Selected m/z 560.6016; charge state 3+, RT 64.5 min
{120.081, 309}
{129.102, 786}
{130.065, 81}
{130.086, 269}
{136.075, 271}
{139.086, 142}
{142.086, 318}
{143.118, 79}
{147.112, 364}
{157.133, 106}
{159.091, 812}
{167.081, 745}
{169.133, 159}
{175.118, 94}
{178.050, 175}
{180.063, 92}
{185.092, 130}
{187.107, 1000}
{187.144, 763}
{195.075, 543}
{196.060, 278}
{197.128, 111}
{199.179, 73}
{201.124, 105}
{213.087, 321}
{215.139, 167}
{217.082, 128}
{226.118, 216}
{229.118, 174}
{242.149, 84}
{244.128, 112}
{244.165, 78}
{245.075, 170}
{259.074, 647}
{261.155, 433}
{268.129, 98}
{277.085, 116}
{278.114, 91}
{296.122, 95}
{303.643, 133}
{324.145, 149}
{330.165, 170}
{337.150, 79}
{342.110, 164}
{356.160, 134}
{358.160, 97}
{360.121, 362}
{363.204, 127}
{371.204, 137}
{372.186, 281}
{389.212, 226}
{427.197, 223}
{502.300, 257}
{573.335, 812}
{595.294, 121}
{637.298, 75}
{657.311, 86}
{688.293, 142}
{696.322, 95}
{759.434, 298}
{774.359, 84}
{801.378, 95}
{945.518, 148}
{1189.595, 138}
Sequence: EM[Oxidation]TLDEWK[Carboxymethyl]AIQNK
Certainty: 75%
Runners-up: nothing close
Fragment assignments: 129.102 is y1-18 | 130.086 is y1-17 | 147.112 is y1 | 159.091 is imm. W | 213.087 is b2-64 | 244.128 is y2-17 | 259.074 is b2-18 | 261.155 is y2 | 277.085 is b2 | 330.165 is int. TLD | 358.160 is int. LDE | 360.121 is b3-18 | 371.204 is y3-18 | 372.186 is y3-17 | 389.212 is y3 | 502.300 is y4 | 573.335 is y5 | 595.294 is y9^2 | 637.298 is b10-18^2 | 759.434 is y6 | 945.518 is y7 | 1189.595 is y9

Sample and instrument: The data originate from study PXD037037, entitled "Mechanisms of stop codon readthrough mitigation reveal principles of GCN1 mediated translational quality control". Species listed for the study: Caenorhabditis elegans and Homo sapiens. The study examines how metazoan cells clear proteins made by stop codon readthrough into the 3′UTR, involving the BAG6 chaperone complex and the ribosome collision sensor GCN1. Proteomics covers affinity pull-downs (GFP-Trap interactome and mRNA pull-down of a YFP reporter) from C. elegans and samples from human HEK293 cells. The proteins were cleaved with trypsin. Instrument = Q Exactive HF; fragmentation = HCD.